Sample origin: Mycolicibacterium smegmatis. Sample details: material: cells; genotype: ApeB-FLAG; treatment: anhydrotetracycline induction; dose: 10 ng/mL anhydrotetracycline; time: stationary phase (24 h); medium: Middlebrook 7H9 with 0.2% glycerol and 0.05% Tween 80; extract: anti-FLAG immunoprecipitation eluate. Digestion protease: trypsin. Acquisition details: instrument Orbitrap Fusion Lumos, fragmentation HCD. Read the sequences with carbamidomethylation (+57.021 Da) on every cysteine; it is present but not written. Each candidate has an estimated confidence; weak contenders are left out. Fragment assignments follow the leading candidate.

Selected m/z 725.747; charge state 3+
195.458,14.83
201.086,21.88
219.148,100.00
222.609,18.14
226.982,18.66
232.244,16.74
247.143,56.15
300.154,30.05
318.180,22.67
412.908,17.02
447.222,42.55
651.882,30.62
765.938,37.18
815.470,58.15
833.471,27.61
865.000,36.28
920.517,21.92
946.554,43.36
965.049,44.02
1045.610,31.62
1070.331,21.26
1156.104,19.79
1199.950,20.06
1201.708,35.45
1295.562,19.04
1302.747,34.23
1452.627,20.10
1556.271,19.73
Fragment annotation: AE internal at 201.09, a2 at 219.15, b2 at 247.14, AEV internal at 300.15, b3 at 318.18, b4 at 447.22, y13^2 at 651.88, y15^2 at 765.94, y16^2 at 815.47, y8 at 833.47, y17^2 at 865.00, y9 at 946.55, y19^2 at 965.05, y10 at 1045.61, y12 at 1201.71, y13 at 1302.75
Best hit: VFAEVVDITGVVLTKLDGTAK
Assignment confidence: 99%
Modified residues: none
Chemical formula: C99H167N23O31
Monoisotopic mass: 2174.2198 Da
Cleavages seen: 10 of 20
From protein: Signal recognition particle receptor FtsY (ftsY, I7G6I1)
Species: Mycolicibacterium smegmatis
Neutral mass: 2174.219 Da
Order not fixed by the main ion series: V1-F2, D7-I8, G10-V11, T14-K21